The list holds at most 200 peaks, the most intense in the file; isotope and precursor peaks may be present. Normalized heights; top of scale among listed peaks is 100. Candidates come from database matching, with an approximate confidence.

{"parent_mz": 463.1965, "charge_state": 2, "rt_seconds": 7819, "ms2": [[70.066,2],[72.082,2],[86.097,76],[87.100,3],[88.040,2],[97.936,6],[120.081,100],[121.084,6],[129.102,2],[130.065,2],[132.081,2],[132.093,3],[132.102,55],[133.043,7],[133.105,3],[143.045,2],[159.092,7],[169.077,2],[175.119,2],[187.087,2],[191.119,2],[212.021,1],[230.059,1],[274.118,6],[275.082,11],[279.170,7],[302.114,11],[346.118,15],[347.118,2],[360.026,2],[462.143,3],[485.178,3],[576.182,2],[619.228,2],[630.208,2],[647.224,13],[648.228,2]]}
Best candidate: DWC[Carbamidomethyl]NAFL
Confidence: 0.95
Mods: carbamidomethylation on C3
Calculated monoisotopic mass: 924.3800 Da
Error: -1.7 ppm
Matched intensity: 89%
Measured neutral mass: 924.378 Da
Order taken from the database: D1-W2, C3-N4
Ion assignments: 120.081 -> imm(F), 86.097 -> imm(L/I), 132.102 -> y1, 346.118 -> int C[Carbamidomethyl]NA, 647.224 -> b5, 275.082 -> int C[Carbamidomethyl]N, 302.114 -> b2, 279.170 -> y2, 159.092 -> imm(W), 133.043 -> imm(C(cam)), 274.118 -> a2, 121.084 -> imm(F) isotope, 87.100 -> imm(L/I) isotope, 133.105 -> y1 isotope, 576.182 -> b4, 619.228 -> a5, 648.228 -> b5 isotope, 347.118 -> int WC[Carbamidomethyl], 88.040 -> a1

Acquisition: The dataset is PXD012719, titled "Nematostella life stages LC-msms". The biological source of the sample is Nematostella vectensis. Cleavage enzyme: trypsin. The fragmentation method was HCD, and the measurements were made on Q Exactive.